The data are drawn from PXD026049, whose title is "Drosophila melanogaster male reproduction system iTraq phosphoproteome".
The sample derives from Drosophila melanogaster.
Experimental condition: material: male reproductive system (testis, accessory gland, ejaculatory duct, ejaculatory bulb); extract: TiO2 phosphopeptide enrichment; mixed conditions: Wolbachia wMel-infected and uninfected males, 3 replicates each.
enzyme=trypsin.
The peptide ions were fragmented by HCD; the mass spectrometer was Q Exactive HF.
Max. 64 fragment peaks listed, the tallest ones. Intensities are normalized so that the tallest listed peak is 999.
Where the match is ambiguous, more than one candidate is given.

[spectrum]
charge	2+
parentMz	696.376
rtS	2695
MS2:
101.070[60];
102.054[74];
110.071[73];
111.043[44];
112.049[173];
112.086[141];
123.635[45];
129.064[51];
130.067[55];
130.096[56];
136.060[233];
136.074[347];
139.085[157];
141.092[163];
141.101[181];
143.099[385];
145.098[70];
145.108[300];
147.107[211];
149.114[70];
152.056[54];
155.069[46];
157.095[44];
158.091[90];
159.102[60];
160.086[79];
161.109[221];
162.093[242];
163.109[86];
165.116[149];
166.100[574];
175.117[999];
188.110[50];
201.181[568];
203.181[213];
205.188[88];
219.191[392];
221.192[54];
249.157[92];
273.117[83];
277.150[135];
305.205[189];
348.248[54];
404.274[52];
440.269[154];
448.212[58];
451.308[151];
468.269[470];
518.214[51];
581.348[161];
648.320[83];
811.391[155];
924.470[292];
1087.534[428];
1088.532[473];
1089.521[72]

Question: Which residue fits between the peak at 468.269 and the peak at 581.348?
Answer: Measured gap 113.079 versus residue mass 113.084: a match to leucine or isoleucine (L/I).

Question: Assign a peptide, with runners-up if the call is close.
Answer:
- (itraq8)-YIYLSGTDR: 0.99

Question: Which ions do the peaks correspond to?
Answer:
175.117,y(1) +R
448.212,y(4) +GTD
648.320,y(6) +LS
811.391,y(7) +Y
924.470,y(8) +I
468.269,b(1) +(itraq8)-Y
581.348,b(2) +I
158.091,y(1)-17
273.117,y(2)-17
518.214,y(5)-17
440.269,a(1)
112.086,R-17 immonium
136.074,Y immonium

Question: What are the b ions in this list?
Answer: b1 and b2.

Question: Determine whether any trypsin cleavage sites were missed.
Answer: Missed sites: 0.